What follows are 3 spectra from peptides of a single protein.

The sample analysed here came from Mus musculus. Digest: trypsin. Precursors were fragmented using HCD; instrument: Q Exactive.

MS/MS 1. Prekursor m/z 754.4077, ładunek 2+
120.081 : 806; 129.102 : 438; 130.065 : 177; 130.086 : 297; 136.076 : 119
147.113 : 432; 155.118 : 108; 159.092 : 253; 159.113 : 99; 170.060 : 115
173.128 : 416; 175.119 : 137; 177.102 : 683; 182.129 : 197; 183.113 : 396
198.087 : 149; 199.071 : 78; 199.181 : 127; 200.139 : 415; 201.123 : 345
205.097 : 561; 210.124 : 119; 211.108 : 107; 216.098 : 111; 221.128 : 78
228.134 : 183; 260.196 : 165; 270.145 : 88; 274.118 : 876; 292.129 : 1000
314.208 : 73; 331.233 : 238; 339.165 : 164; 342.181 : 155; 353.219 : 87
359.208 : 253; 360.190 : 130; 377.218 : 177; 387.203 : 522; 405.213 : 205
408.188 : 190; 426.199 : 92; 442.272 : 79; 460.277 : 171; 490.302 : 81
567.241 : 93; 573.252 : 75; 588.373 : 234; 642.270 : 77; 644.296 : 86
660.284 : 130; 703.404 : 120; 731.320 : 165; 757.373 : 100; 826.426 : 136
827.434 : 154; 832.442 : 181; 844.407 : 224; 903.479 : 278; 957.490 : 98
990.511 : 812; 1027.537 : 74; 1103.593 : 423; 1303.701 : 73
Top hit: GFSLLSAEDKEALK - confident
Marked peaks: 147.113 y1; 260.196 y2; 331.233 y3; 460.277 y4; 588.373 y5; 703.404 y6; 832.442 y7; 903.479 y8; 990.511 y9; 1103.593 y10; 1303.701 y12; 205.097 b2; 292.129 b3; 405.213 b4; 129.102 y1-H2O; 130.086 y1-NH3; 314.208 y3-NH3; 274.118 b3-H2O; 387.203 b4-H2O; 177.102 a2; 377.218 a4; 173.128 int(SL-CO); 183.113 int(SL-H2O); 201.123 int(SL); 120.081 immonium F

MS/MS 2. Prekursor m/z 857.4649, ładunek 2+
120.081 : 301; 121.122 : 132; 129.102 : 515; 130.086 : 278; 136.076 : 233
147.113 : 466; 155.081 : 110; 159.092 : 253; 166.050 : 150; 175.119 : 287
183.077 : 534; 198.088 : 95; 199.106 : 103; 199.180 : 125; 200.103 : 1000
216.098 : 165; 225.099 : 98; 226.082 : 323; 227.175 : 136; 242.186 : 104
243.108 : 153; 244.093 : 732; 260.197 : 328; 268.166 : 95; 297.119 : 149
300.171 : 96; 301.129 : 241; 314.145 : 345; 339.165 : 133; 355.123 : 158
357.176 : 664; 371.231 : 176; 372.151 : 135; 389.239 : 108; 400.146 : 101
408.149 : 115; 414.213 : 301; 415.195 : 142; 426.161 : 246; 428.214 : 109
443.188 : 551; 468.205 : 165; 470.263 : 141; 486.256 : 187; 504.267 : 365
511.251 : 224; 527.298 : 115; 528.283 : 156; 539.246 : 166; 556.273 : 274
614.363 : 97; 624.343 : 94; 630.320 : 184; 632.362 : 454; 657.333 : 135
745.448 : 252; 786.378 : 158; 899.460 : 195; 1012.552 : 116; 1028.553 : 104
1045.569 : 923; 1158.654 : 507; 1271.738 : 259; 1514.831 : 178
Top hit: AQNELIWNIKDELK - confident
Marked peaks: 147.113 y1; 260.197 y2; 389.239 y3; 504.267 y4; 632.362 y5; 745.448 y6; 1045.569 y8; 1158.654 y9; 1271.738 y10; 1514.831 y12; 200.103 b2; 314.145 b3; 443.188 b4; 556.273 b5; 129.102 y1-H2O; 130.086 y1-NH3; 242.186 y2-H2O; 371.231 y3-H2O; 486.256 y4-H2O; 183.077 b2-NH3; 297.119 b3-NH3; 426.161 b4-NH3; 539.246 b5-NH3; 415.195 a4; 199.180 int(LI-CO); 216.098 int(NE-CO); 226.082 int(NE-H2O); 227.175 int(LI); 243.108 int(QN); 244.093 int(NE); 300.171 int(IW); 301.129 int(WN); 339.165 int(NEL-H2O); 357.176 int(NEL); 372.151 int(QNE); 414.213 int(IWN); 470.263 int(NELI); 527.298 int(LIWN); 159.092 immonium W

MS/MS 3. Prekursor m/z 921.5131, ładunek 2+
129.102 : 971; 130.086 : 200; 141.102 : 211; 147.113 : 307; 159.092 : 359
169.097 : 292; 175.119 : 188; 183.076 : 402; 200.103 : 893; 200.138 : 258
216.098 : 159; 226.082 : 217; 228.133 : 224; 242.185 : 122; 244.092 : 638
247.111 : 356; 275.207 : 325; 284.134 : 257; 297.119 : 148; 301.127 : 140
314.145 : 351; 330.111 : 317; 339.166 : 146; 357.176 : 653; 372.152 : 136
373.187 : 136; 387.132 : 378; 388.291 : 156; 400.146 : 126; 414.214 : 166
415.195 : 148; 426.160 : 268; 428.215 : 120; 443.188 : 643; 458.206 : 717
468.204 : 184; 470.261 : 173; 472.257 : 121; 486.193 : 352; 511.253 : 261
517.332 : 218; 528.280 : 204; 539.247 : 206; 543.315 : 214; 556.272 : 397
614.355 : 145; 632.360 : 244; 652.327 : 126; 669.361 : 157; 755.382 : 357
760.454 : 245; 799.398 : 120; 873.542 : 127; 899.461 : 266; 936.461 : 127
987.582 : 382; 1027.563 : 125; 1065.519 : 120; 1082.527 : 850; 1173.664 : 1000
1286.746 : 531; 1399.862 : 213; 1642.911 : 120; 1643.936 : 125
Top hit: AQNELIWNIKDELKK - confident
Marked peaks: 147.113 y1; 275.207 y2; 388.291 y3; 517.332 y4; 632.360 y5; 760.454 y6; 873.542 y7; 987.582 y8; 1173.664 y9; 1286.746 y10; 1642.911 y13; 200.103 b2; 314.145 b3; 443.188 b4; 556.272 b5; 669.361 b6; 129.102 y1-H2O; 130.086 y1-NH3; 614.355 y5-H2O; 183.076 b2-NH3; 297.119 b3-NH3; 426.160 b4-NH3; 539.247 b5-NH3; 652.327 b6-NH3; 415.195 a4; 528.280 a5; 200.138 int(NI-CO); 216.098 int(NE-CO); 226.082 int(NE-H2O); 228.133 int(NI); 242.185 int(IK); 244.092 int(NE); 301.127 int(WN); 339.166 int(NEL-H2O); 357.176 int(NEL); 372.152 int(QNE); 414.214 int(IWN); 470.261 int(NELI); 159.092 immonium W

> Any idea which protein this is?
Poly [ADP-ribose] polymerase 1 (Parp1, P11103).

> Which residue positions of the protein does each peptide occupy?
GFSLLSAEDKEALK (183-196), AQNELIWNIKDELK (240-253), AQNELIWNIKDELKK (240-254).

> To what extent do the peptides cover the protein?
Of 1013 residues, they cover 29 (3%).